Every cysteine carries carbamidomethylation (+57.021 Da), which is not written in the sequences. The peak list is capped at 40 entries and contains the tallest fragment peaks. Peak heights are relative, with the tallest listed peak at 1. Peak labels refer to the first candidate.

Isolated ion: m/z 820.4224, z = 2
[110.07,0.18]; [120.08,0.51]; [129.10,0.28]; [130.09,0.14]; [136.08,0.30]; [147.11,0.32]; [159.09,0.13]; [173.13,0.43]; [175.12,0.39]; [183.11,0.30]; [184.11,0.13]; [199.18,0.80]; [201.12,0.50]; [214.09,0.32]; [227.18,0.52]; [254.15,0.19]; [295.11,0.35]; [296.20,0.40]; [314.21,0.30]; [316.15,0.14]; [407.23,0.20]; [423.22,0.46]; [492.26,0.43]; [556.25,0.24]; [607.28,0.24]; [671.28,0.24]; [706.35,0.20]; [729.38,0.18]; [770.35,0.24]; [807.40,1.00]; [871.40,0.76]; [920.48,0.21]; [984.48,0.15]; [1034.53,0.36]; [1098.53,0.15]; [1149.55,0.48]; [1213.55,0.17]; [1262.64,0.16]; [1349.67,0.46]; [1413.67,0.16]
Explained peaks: {"imm F": 120.08, "int. LS-28": 173.13, "y1": 175.12, "int. LS-18": 183.11, "a2": 199.18, "int. LS": 201.12, "b2": 227.18, "int. M(ox)F": 295.11, "b3-18": 296.20, "b3": 314.21, "int. SLD": 316.15, "y4-64": 492.26, "y4": 556.25, "y10^2": 607.28, "y5": 671.28, "y6-64": 706.35, "y6": 770.35, "y7-64": 807.40, "y7": 871.40, "y8-64": 920.48, "y8": 984.48, "y9-64": 1034.53, "y9": 1098.53, "y10-64": 1149.55, "y10": 1213.55, "y11-64": 1262.64, "y12-64": 1349.67, "y12": 1413.67}
Best candidate: ILSLDNITVDSM(ox)FR [secure, 99%]
Modifications: oxidation on M12; Monoisotopic mass: 1638.8287 Da; Precursor neutral mass: 1638.830 Da

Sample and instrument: The study's record names Spodoptera frugiperda and Trichoplusia ni. Recorded for this sample: strain: Sf21; material: cells; extract: tryptic peptides, high pH reversed-phase prefractionated; method: MaxQuant Andromeda peak list, HCD FTMS. The enzyme used for digestion was trypsin. Note that fragments of known charge are reported as if singly charged.